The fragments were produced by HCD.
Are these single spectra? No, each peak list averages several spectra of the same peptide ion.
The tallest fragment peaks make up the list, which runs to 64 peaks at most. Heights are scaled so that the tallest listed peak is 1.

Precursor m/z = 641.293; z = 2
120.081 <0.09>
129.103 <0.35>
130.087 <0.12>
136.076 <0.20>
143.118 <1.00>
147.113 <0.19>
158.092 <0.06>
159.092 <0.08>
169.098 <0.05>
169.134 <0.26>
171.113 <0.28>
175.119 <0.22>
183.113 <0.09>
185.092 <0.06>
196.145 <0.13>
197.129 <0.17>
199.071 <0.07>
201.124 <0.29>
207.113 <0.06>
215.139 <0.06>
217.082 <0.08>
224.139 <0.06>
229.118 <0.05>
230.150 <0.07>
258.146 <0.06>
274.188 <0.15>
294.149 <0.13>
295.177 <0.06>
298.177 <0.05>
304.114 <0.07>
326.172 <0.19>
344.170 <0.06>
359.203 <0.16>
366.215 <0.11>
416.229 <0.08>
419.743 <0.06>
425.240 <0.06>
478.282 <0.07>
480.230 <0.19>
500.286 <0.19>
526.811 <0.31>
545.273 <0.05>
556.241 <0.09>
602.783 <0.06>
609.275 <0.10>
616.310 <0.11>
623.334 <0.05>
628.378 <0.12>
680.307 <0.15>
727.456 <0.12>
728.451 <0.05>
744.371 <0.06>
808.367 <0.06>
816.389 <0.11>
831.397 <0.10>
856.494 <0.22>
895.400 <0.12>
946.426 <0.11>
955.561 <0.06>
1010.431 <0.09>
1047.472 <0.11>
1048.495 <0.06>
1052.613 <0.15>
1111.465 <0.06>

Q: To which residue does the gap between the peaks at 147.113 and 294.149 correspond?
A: The observed gap, 147.036, agrees with the residue mass of methionine (M) with oxidation, 147.035.

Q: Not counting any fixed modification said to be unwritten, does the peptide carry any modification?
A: Yes. What should be reported: deamidation on N4 and oxidation on M10.

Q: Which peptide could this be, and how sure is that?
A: GITN[Deamidated]SQAEWM[Oxidation]K
Reliability: very strong

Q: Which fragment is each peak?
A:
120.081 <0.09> unknown
129.103 <0.35> y1-H2O
130.087 <0.12> y1-NH3
136.076 <0.20> unknown
143.118 <1.00> a2
147.113 <0.19> y1
158.092 <0.06> unknown
159.092 <0.08> imm W
169.098 <0.05> unknown
169.134 <0.26> unknown
171.113 <0.28> b2
175.119 <0.22> unknown
183.113 <0.09> unknown
185.092 <0.06> unknown
196.145 <0.13> unknown
197.129 <0.17> unknown
199.071 <0.07> unknown
201.124 <0.29> unknown
207.113 <0.06> unknown
215.139 <0.06> unknown
217.082 <0.08> unknown
224.139 <0.06> unknown
229.118 <0.05> unknown
230.150 <0.07> y2-CH4SO
258.146 <0.06> unknown
274.188 <0.15> unknown
294.149 <0.13> y2
295.177 <0.06> unknown
298.177 <0.05> unknown
304.114 <0.07> int. TN[Deamidated]S
326.172 <0.19> unknown
344.170 <0.06> unknown
359.203 <0.16> unknown
366.215 <0.11> unknown
416.229 <0.08> y3-CH4SO
419.743 <0.06> unknown
425.240 <0.06> unknown
478.282 <0.07> unknown
480.230 <0.19> y3
500.286 <0.19> unknown
526.811 <0.31> unknown
545.273 <0.05> y4-CH4SO
556.241 <0.09> y9^2
602.783 <0.06> unknown
609.275 <0.10> y4
616.310 <0.11> y5-CH4SO
623.334 <0.05> unknown
628.378 <0.12> unknown
680.307 <0.15> y5
727.456 <0.12> unknown
728.451 <0.05> unknown
744.371 <0.06> y6-CH4SO
808.367 <0.06> y6
816.389 <0.11> unknown
831.397 <0.10> y7-CH4SO
856.494 <0.22> unknown
895.400 <0.12> y7
946.426 <0.11> y8-CH4SO
955.561 <0.06> unknown
1010.431 <0.09> y8
1047.472 <0.11> y9-CH4SO
1048.495 <0.06> unknown
1052.613 <0.15> unknown
1111.465 <0.06> y9

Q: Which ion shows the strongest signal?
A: The ion a2 gives the peak at m/z 143.118; it corresponds to the first 2 residues (GI), charge 1+, minus CO.